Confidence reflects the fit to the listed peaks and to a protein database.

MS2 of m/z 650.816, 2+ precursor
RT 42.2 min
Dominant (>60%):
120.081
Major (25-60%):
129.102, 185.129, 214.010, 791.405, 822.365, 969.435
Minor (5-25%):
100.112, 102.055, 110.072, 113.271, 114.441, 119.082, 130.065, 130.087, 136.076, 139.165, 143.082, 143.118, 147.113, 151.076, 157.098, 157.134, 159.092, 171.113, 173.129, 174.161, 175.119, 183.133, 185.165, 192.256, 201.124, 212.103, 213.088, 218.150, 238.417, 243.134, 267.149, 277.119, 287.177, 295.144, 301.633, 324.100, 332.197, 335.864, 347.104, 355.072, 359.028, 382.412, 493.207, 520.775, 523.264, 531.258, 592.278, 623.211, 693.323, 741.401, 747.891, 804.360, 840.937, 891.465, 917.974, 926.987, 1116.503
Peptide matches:
1) LAFFETVC(+57.02)DAK [0.99]
Modified residues: carbamidomethylation on C8
Molecular formula: C59H89N13O18S
Source protein: Extracellular matrix protein 1 (XELAEV_18042732mg, A0A974H6E2)
Interpreted peaks:
- 147.113: y1+
- 218.150: y2+
- 493.207: y4+
- 592.278: y5+
- 693.323: y6+
- 822.365: y7+
- 969.435: y8+
- 1116.503: y9+
- 185.129: b2+
- 332.197: b3+
- 129.102: y1-H2O+
- 130.087: y1-NH3+
- 201.124: y2-NH3+
- 804.360: y7-H2O+
- 157.134: a2+
- 347.104: internal-C(+57.02)DA
- 102.055: immonium E
- 120.081: immonium F

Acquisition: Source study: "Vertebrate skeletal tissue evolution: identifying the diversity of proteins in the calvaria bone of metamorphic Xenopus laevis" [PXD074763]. Taxon: Xenopus laevis. The study characterises the protein composition of calvaria (frontoparietal) bone from metamorphic Xenopus laevis tadpoles, to compare variation between sister proteins produced by gene duplication. Bone matrix proteins were extracted sequentially with guanidine (E1) and then EDTA (E2) and analysed by shotgun proteomics. Sample details: material: calvaria bone (frontoparietal); time: stage NF60 (metamorphic tadpole). The proteins had been digested by trypsin. Acquisition details: instrument Q Exactive HF-X, fragmentation HCD.